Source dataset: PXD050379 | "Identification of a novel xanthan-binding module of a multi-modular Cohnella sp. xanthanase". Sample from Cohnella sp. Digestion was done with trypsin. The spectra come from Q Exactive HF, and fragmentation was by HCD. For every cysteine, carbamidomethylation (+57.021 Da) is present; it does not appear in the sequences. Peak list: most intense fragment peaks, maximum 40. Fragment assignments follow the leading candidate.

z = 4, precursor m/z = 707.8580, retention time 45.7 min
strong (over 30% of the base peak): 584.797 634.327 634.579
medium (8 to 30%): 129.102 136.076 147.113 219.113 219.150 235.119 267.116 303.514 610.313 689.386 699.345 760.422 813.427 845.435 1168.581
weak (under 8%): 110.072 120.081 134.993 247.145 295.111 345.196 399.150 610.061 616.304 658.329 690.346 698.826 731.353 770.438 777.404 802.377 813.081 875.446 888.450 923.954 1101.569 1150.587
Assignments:
m/z 147.113: y1
m/z 689.386: y7
m/z 345.196: y7^2+
m/z 760.422: y8
m/z 875.446: y9
m/z 777.404: y15^2+
m/z 1150.587: y21^2+
m/z 813.081: y22^3+
m/z 610.061: y22^4+
m/z 845.435: y23^3+
m/z 634.327: y23^4+
m/z 295.111: b2
m/z 129.102: y1-H2O
m/z 267.116: a2
m/z 110.072: immonium H
m/z 136.076: immonium Y
m/z 610.313: y22^4+ 13C
m/z 634.579: y23^4+ 13C
Shortlist:
1. YMPHVEIIEYHGDQKLDAPSGTSIK (highly likely, 90%)
Precursor error: +6.3 ppm; Bonds covered: 8 of 24; Residues the ladder does not order: Y1-M2, V5-Y10, H11-L16, P19-I24